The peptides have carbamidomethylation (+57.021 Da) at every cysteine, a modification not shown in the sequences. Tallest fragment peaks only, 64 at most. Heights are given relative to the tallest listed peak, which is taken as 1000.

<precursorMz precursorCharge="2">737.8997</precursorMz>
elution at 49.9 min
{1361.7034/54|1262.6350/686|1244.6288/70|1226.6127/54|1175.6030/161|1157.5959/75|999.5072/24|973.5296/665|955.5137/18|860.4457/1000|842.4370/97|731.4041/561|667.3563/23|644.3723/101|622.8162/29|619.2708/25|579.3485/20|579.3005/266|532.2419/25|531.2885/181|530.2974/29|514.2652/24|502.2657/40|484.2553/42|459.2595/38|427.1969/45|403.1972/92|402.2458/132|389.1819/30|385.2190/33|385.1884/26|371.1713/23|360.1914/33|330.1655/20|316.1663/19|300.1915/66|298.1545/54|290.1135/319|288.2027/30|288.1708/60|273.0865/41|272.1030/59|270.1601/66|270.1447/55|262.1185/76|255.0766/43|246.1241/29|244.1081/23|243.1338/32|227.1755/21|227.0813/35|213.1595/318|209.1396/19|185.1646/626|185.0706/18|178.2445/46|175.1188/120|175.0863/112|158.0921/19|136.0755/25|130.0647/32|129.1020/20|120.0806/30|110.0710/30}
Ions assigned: 158.09 is y1-NH3, 175.12 is y1, 185.16 is a2, 213.16 is b2, 243.13 is internal LE, 262.12 is internal SW[Oxidation]-CO, 272.10 is internal SW[Oxidation]-H2O, 288.17 is internal W[Oxidation]L-CO, 288.20 is y2, 290.11 is internal SW[Oxidation], 300.19 is b3, 316.17 is internal W[Oxidation]L, 330.17 is internal LES, 371.17 is internal VSW[Oxidation]-H2O, 385.19 is internal SW[Oxidation]L-H2O, 385.22 is y3-NH3, 389.18 is internal VSW[Oxidation], 402.25 is y3, 403.20 is internal SW[Oxidation]L, 484.26 is b4-H2O, 502.27 is b4, 514.27 is y4-NH3, 531.29 is y4, 532.24 is internal SW[Oxidation]LE, 579.30 is y9-H2O++, 622.82 is y10-H2O++, 644.37 is y5, 731.40 is y6, 842.44 is y7-H2O, 860.45 is y7, 955.51 is y8-H2O, 973.53 is y8, 1157.60 is y9-H2O, 1175.60 is y9, 1244.63 is y10-H2O, 1262.64 is y10, 1361.70 is y11
Ranking:
- LVSW[Oxidation]LESIENLR | 0.90
Backbone bonds with an ion: 11 of 11 | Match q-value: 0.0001

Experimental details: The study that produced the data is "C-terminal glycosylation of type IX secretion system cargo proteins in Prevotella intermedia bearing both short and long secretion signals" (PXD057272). The material is from Prevotella intermedia ATCC 25611 = DSM 20706. Sample conditions: strain: ATCC 25611; medium: brain-heart infusion and tryptic soy broth with hemin, vitamin K and cysteine; time: 24 h growth. Peptides were produced with trypsin as the protease. For these measurements the instrument was Orbitrap Fusion Lumos.